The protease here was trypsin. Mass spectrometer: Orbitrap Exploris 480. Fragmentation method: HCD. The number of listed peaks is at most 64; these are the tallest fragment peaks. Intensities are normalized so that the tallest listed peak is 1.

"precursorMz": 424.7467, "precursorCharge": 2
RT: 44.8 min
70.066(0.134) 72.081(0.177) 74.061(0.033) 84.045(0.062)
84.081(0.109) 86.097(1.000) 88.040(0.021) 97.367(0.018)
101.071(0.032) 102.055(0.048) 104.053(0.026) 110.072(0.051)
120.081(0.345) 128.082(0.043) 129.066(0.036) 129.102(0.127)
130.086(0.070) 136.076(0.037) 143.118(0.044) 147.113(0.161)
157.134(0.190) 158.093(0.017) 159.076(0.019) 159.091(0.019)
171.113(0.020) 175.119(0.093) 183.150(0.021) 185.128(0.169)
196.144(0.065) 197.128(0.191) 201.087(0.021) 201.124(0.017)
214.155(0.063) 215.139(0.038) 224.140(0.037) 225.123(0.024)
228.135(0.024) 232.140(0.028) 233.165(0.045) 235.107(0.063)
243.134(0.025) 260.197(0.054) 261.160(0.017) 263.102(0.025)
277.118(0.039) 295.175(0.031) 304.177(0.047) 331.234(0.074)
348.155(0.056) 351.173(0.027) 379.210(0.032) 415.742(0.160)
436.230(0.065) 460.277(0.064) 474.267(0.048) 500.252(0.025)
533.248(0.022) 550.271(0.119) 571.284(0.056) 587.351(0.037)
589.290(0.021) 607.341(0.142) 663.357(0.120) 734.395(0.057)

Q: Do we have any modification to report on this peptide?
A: No modifications to list.

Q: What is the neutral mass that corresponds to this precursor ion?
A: It is 847.479 Da, since (m/z − 1.00728) × 2 gives that value.

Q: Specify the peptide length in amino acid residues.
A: The peptide is 7 residues long.

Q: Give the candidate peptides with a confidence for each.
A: QIFEALK
Est. probability: 0.99

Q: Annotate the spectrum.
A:
y1	147.113
y2	260.197
y3	331.234
y4	460.277
y5	607.341
y5++	304.177
y1-H2O	129.102
y1-NH3	130.086
b2-H2O	224.140
b2-NH3	225.123
b4-H2O	500.252
b5-H2O	571.284
a1	101.071
a2	214.155
precursor-H2O++	415.742
AL-CO internal	157.134
AL internal	185.128
EA internal	201.087
IF-CO internal	233.165
IF internal	261.160
FE internal	277.118
FEA internal	348.155
immonium E-H2O	84.045
immonium K-NH3	84.081
immonium L/I	86.097
immonium E	102.055
immonium F	120.081